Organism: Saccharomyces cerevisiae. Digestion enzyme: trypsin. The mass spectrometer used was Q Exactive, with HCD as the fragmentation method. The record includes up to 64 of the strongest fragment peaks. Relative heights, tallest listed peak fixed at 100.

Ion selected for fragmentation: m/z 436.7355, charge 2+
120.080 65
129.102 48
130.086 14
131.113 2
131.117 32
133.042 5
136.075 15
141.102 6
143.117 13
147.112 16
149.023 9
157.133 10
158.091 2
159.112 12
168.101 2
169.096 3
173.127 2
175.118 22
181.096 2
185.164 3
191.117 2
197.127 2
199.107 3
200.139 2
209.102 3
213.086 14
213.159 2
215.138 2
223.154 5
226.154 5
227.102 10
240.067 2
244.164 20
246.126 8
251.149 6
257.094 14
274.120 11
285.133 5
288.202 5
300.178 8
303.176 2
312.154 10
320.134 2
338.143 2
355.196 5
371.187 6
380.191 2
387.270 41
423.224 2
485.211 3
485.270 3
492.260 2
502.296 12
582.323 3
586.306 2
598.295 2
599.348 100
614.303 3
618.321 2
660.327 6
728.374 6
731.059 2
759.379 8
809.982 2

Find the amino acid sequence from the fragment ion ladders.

The neutral mass calculated from the precursor m/z 436.7355 and charge 2+ is 871.456 Da.

Series: y; read from: C-terminus; start: water plus a proton (19.018):
y1 175.118: +156.100 = R
y2 288.202: +113.084 = L/I
y3 387.270: +99.068 = V
y4 502.296: +115.026 = D
y5 599.348: +97.052 = P
y6 759.379: +160.031 = C(+57.02)
Spacing between the final y ion and MH+: 113.08 = L/I

For the matched peptide, IC[+57.0215]PDVLR, the calculated mass is 871.459 Da. These steps cannot tell L from I.

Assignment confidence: 0.99
Annotation:
mz,ion
133.042,C(cam) immonium
158.091,y1-NH3+
175.118,y1+
246.126,a2+
274.120,b2+
288.202,y2+
300.178,y5++
312.154,int. PDV
371.187,y6-H2O++
380.191,y6++
387.270,y3+
485.270,y4-NH3+
502.296,y4+
582.323,y5-NH3+
599.348,y5+
759.379,y6+